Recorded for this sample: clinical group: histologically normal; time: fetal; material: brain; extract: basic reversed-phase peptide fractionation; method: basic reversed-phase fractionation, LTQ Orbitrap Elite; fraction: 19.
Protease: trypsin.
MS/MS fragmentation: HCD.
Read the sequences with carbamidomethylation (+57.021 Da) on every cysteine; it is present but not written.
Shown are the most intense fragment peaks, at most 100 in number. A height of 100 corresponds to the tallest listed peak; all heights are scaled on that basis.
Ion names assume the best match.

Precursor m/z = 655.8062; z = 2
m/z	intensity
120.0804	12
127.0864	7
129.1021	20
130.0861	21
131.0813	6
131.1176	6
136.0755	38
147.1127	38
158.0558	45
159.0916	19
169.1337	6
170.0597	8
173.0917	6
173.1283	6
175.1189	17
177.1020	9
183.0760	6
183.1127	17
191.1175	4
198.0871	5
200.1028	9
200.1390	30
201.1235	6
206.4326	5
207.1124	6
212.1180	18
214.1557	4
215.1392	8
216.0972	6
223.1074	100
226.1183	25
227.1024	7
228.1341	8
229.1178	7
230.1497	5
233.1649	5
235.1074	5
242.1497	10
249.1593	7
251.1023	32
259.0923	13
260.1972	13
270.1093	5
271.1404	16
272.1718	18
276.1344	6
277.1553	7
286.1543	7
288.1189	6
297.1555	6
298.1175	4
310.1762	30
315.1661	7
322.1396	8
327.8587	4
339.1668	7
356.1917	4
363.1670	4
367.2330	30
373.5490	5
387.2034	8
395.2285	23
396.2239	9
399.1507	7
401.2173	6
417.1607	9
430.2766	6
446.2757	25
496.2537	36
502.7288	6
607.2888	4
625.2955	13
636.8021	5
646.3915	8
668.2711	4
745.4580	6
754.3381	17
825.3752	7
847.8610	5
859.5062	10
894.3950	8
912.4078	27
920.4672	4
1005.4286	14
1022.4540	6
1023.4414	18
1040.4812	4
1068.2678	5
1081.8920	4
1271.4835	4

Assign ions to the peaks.
147.11 is y1 +K, 310.18 is y2 +Y, 496.25 is y3 +W, 625.30 is y4 +E, 754.34 is y5 +E, 825.38 is y6 +A, 912.41 is y7 +S, 158.06 is b1 +(carb)-N, 271.14 is b2 +L, 129.10 is y1-H2O, 130.09 is y1-NH3, 607.29 is y4-H2O, 894.40 is y7-H2O, 1022.45 is y8-H2O, 1023.44 is y8-NH3, 270.11 is internal SAE-H2O, 288.12 is internal SAE, 417.16 is internal SAEE, 136.08 is immonium Y, 159.09 is immonium W

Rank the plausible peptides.
(carb)-NLQSAEEWYK
Confidence: secure, 99%
Alternative assignments: none close

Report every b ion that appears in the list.
b1 and b2.

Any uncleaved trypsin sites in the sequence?
None were missed.

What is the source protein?
Alpha-internexin (INA, Q16352), residues 279 to 288.